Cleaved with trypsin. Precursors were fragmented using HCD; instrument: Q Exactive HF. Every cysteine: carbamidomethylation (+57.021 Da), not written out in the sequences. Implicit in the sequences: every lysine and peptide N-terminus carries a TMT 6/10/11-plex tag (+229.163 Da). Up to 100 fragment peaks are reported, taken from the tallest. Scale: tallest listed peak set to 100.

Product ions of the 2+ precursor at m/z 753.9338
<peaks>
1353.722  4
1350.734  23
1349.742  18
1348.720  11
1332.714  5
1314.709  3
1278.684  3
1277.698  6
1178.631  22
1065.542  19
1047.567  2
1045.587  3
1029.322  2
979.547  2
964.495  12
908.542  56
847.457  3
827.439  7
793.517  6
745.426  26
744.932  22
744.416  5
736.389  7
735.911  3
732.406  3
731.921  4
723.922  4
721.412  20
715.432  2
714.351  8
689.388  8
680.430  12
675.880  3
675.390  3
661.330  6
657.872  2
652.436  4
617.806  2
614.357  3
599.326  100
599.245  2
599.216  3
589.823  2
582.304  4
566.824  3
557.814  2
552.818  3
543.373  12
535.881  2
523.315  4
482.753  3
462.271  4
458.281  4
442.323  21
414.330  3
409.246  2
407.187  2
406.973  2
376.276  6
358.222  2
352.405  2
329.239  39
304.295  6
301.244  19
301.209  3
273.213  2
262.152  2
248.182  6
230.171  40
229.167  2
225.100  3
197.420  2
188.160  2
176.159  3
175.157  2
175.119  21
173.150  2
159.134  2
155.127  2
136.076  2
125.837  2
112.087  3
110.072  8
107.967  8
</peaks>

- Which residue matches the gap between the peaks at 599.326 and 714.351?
  The residue matching the gap of 115.025 is aspartate (D), residue mass 115.027.

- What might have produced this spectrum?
  * VLTHIDHSLSR (0.99)

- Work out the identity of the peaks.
  175.119 y1, 262.152 y2, 462.271 y4, 599.326 y5, 714.351 y6, 827.439 y7, 964.495 y8, 482.753 y8^2+, 1065.542 y9, 1178.631 y10, 589.823 y10^2+, 329.239 b1, 442.323 b2, 543.373 b3, 680.430 b4, 793.517 b5, 908.542 b6, 566.824 b8^2+, 582.304 y5-NH3, 557.814 b8-H2O^2+, 614.357 b9-H2O^2+, 657.872 b10-H2O^2+, 301.244 a1, 414.330 a2, 652.436 a4, 744.932 precursor-H2O^2+, 745.426 precursor-NH3^2+, 225.100 int HS, 110.072 imm. H, 112.087 imm. R-NH3, 230.171 cleaved tag